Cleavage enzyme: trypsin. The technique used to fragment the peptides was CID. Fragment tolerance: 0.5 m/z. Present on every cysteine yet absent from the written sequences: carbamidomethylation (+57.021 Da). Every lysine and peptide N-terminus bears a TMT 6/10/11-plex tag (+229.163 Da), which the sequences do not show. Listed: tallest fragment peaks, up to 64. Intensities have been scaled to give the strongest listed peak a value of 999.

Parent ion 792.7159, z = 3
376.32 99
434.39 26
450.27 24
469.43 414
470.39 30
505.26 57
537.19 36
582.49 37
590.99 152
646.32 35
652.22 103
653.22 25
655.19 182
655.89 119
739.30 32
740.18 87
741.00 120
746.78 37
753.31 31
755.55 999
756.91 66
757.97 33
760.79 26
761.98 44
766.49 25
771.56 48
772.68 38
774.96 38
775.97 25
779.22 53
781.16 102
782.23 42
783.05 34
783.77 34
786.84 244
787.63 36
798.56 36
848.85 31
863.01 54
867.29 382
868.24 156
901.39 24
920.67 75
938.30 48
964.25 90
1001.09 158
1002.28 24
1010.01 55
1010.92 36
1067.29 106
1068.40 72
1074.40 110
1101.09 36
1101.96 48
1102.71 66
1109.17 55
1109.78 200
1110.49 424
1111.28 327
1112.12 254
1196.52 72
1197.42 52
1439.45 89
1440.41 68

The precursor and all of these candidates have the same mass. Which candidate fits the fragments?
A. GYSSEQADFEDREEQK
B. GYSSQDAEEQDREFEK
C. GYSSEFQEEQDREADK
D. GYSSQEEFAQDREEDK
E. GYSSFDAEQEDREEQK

Option: B; peptide: GYSSQDAEEQDREFEK.

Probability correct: 99%
Peak assignments:
y5(2+) or b7(2+): 469.43
y2: 505.26
b3: 537.19
y7(2+): 590.99
y3: 652.22
y3+i: 653.22
y8(2+): 655.19
y10(2+): 755.55
y4: 781.16
y4+i: 782.23
parent-H2O(3+): 786.84
b6: 867.29
b6+i: 868.24
b7: 938.30
y14(2+): 964.25
b15(2+): 1001.09
b8: 1067.29
b8+i: 1068.40
b9: 1196.52
b9+i: 1197.42
b11: 1439.45
b11+i: 1440.41